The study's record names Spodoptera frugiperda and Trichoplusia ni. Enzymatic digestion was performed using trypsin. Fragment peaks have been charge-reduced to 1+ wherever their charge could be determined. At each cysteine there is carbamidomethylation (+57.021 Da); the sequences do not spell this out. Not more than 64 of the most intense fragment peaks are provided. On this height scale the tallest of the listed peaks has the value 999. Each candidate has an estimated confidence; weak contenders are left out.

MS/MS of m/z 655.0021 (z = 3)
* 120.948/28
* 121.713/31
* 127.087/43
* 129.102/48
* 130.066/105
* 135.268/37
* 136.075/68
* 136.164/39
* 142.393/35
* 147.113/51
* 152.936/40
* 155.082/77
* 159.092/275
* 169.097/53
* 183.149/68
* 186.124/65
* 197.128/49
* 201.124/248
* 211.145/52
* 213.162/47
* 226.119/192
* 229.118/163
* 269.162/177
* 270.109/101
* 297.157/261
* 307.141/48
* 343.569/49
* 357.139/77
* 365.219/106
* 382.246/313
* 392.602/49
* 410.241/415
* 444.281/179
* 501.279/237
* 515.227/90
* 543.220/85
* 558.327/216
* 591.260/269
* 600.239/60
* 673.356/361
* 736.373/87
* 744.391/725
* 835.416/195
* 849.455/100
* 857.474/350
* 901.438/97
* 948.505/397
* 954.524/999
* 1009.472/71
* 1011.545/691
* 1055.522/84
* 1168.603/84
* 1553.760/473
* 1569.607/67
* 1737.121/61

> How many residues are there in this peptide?
Number of residues: 20.

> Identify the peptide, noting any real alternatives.
AGPALPGDSWGPLADNPTVK (0.99)

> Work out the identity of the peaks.
954.524  y9
744.391  y7
1011.545  y10
1553.760  y15
410.241  b5
673.356  y6
857.474  y8
382.246  a5
159.092  imm(W)
297.157  b4
201.124  internal TV
558.327  y5
226.119  b3
444.281  y4
269.162  a4
270.109  internal PGD
543.220  internal PGDSW
155.082  internal GP
357.139  internal PGDS
1009.472  b11
183.149  internal LP-CO
600.239  internal PGDSWG
169.097  internal PA
211.145  internal LP
147.113  y1
129.102  y1-H2O
127.087  internal GP-CO

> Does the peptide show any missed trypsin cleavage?
None were missed.

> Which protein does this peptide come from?
Uncharacterized protein LOC113496134 (LOC113496134, A0A7E5VRY9, Trichoplusia ni), residues 338 to 357.